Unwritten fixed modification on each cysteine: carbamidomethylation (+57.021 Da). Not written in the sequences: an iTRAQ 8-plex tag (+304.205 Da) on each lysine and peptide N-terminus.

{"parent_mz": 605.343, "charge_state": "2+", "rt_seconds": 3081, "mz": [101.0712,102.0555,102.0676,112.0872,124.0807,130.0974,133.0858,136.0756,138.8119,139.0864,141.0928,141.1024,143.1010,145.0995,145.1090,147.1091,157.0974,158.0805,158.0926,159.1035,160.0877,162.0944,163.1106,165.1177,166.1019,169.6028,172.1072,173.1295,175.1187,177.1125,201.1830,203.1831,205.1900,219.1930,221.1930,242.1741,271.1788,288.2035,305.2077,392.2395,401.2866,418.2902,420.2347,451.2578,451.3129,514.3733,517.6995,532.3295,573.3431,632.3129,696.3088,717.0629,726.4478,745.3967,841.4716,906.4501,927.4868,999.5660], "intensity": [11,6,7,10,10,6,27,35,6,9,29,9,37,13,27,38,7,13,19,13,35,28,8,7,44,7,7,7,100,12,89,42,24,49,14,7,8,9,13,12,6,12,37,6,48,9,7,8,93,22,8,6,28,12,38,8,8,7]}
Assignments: {"immonium E": 102.0555, "immonium R-NH3": 112.0872, "y1-NH3": 158.0926, "y1": 175.1187, "y2-NH3": 271.1788, "y2": 288.2035, "a1": 392.2395, "y3": 401.2866, "b1": 420.2347, "y4": 514.3733, "precursor-CH4SO++": 573.3431, "b3": 696.3088, "y6-CH4SO": 726.4478}
Leading candidate: DM[Oxidation]EIILR - 0.98
Theoretical neutral mass: 1208.6742 Da
Intensity explained: 28%
Cleavages seen: 5 of 6
Protein match: Phycocyanin beta subunit (cpcB1, B0JHB5)
Position in protein: 85-91
Precursor neutral mass: 1208.671 Da
Stretches of unproven order: M2-E3

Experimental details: The sample analysed here came from Microcystis aeruginosa. Proteolysis: trypsin. Fragmentation by HCD; spectra measured on Q Exactive HF.